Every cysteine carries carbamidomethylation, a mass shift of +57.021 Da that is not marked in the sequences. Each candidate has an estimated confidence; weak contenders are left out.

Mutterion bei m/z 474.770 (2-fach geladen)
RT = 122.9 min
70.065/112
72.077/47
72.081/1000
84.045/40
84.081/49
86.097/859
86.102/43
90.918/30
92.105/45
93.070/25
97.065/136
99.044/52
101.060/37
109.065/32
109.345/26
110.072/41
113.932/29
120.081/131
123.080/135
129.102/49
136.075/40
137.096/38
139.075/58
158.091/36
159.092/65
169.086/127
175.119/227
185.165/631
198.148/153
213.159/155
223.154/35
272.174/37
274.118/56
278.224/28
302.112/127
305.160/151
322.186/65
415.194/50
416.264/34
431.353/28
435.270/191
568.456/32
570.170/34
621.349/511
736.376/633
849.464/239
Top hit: VLDWIFR (99%)
Modified residues: none
Theoretical neutral mass: 947.5229 Da
Matched intensity: 77%
Bond coverage: 6 of 6
Order taken from the database: none
Assigned peaks: [(72.081, "immonium V"), (86.097, "immonium L/I"), (120.081, "immonium F"), (158.091, "y(1)-NH3+"), (159.092, "immonium W"), (175.119, "y(1)+"), (185.165, "a(2)+"), (213.159, "b(2)+"), (274.118, "internal DW-CO"), (302.112, "internal DW"), (305.160, "y(2)-NH3+"), (322.186, "y(2)+"), (415.194, "internal LDW"), (435.270, "y(3)+"), (621.349, "y(4)+"), (736.376, "y(5)+"), (849.464, "y(6)+")]

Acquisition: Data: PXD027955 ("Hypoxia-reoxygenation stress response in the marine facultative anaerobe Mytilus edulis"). The sample under study is from Mytilus edulis. The proteins were cleaved with trypsin. What were the spectra measured on? Q Exactive.